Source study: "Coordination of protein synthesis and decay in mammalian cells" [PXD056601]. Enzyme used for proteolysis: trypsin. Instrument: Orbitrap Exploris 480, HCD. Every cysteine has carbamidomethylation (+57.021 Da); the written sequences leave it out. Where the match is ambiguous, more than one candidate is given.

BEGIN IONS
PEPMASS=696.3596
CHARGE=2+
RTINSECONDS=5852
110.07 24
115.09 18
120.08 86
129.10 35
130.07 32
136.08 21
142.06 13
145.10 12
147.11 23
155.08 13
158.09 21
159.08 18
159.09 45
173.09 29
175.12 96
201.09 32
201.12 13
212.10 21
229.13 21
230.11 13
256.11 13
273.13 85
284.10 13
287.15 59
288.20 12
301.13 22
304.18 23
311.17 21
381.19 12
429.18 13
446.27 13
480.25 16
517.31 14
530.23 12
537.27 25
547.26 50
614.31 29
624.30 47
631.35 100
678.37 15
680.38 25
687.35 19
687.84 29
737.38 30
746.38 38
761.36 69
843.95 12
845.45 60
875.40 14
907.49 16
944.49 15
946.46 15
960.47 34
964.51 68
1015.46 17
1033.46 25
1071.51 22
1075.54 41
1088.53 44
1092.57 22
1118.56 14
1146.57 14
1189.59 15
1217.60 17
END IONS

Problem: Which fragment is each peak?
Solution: 175.12 y1, 446.27 y4, 517.31 y5, 631.35 y6, 746.38 y7, 845.45 y8, 960.47 y9, 1088.53 y10, 304.18 b2, 547.26 b4, 761.36 b6, 875.40 b7, 1033.46 b9, 1146.57 b10, 1217.60 b11, 158.09 y1-NH3, 229.13 y2-NH3, 1071.51 y10-NH3, 614.31 y11-NH3^2+, 287.15 b2-NH3, 530.23 b4-NH3, 1015.46 b9-H2O, 1118.56 a10, 1189.59 a11, 687.35 parent-H2O^2+, 687.84 parent-NH3^2+, 159.08 int(AS), 201.12 int(SL), 120.08 F immonium

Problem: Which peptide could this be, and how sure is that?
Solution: FRQDVDNASLAR
Match probability: 90%

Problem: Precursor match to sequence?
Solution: The error is +6.7 ppm, given a calculated m/z of 696.3549.

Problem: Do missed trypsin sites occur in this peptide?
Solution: 1, namely after R2.

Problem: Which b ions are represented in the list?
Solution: b2, b4, b6, b7, b9, b10 and b11.

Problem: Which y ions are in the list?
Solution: y1, y4, y5, y6, y7, y8, y9 and y10.